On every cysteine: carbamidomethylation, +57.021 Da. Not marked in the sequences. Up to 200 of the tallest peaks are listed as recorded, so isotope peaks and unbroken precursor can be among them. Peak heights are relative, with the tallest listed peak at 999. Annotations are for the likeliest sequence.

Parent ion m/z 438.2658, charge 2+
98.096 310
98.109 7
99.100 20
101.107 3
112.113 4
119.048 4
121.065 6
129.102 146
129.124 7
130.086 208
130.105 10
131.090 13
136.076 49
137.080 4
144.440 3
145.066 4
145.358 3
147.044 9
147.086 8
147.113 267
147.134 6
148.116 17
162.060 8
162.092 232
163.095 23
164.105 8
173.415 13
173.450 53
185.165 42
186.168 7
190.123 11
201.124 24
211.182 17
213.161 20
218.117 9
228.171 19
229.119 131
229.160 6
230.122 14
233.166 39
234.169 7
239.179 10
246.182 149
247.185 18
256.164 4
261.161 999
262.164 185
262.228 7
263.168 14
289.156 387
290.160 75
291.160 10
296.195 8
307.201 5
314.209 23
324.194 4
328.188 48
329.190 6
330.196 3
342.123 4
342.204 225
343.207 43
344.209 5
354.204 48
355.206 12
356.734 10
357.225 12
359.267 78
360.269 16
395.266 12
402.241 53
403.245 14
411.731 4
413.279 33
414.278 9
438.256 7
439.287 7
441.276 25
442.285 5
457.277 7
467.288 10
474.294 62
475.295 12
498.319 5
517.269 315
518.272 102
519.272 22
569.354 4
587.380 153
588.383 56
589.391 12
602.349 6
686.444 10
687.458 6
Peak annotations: {"147.113": "y1 +K", "246.182": "y2 +V", "359.267": "y3 +L", "474.294": "y4 +D", "587.380": "y5 +L", "686.444": "y6 +V", "289.156": "b2 +[Delta:H(2)C(2)]-YV", "402.241": "b3 +L", "517.269": "b4 +D", "129.102": "y1-H2O", "130.086": "y1-NH3", "228.171": "y2-H2O", "162.092": "a1", "261.161": "a2", "185.165": "internal VL-CO", "201.124": "internal LD-CO", "213.161": "internal VL", "229.119": "internal LD", "328.188": "internal VLD", "342.204": "internal LDL", "441.276": "internal VLDL", "101.107": "immonium K", "136.076": "immonium Y", "130.105": "y1-H2O+i", "131.090": "y1-NH3+i", "137.080": "immonium Y+i", "148.116": "y1+i", "163.095": "a1+i", "186.168": "internal VL-CO+i", "230.122": "internal LD+i", "247.185": "y2+i", "262.164": "a2+i", "263.168": "a2+2i", "290.160": "b2+i", "291.160": "b2+2i", "329.190": "internal VLD+i", "343.207": "internal LDL+i", "344.209": "internal LDL+2i", "360.269": "y3+i", "403.245": "b3+i", "475.295": "y4+i", "518.272": "b4+i", "519.272": "b4+2i", "588.383": "y5+i", "589.391": "y5+2i"}
Top hit: [Delta:H(2)C(2)]-YVLDLVK
Confidence: 85%
PTMs: an acetaldehyde adduct on the N-terminus
Calculated monoisotopic mass: 874.5164 Da
Error: +0.7 ppm
Observed mass: 874.517 Da

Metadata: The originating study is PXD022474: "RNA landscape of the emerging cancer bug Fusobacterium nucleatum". The sample originates from Fusobacterium nucleatum subsp. nucleatum ATCC 23726. Experimental condition: strain: ATCC 23726. The peptides come from proteins digested with trypsin. Spectra were recorded on Orbitrap Fusion using HCD fragmentation.